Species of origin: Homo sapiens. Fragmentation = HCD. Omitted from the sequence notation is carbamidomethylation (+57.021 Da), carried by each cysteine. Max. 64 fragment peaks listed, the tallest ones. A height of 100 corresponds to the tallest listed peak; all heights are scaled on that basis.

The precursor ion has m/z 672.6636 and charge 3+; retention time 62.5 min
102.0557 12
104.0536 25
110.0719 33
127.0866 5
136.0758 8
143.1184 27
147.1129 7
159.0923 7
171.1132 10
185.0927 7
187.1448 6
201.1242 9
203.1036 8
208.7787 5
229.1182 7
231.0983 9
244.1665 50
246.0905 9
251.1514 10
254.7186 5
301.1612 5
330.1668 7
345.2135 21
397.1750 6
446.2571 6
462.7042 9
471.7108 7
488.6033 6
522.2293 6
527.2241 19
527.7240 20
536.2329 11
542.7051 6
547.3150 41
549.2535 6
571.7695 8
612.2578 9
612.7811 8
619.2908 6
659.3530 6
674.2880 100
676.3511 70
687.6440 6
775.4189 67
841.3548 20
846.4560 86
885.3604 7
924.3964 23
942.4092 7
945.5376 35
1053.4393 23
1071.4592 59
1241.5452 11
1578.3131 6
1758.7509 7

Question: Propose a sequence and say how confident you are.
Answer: MNTQHGTATEVAVETTTPK (very strong)

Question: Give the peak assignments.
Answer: 102.0557 = imm(E) | 104.0536 = imm(M) | 110.0719 = imm(H) | 143.1184 = internal VA-CO | 147.1129 = y1 | 171.1132 = internal VA | 185.0927 = internal TT-H2O | 201.1242 = internal EV-CO | 203.1036 = internal TT | 229.1182 = internal EV | 231.0983 = internal TE | 244.1665 = y2 | 246.0905 = b2 | 330.1668 = y6-NH3++ | 345.2135 = y3 | 446.2571 = y4 | 462.7042 = b9-H2O++ | 471.7108 = b9++ | 527.2241 = b10-H2O++ | 527.7240 = b10-NH3++ | 536.2329 = b10++ | 547.3150 = y5 | 612.2578 = b5 | 612.7811 = b12-NH3++ | 676.3511 = y6 | 775.4189 = y7 | 841.3548 = b8 | 846.4560 = y8 | 924.3964 = b9-H2O | 942.4092 = b9 | 945.5376 = y9 | 1053.4393 = b10-H2O | 1071.4592 = b10 | 1241.5452 = b12

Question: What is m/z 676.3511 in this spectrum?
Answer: Peak m/z 676.3511 -> y6: the last 6 residues (ETTTPK), charge 1+.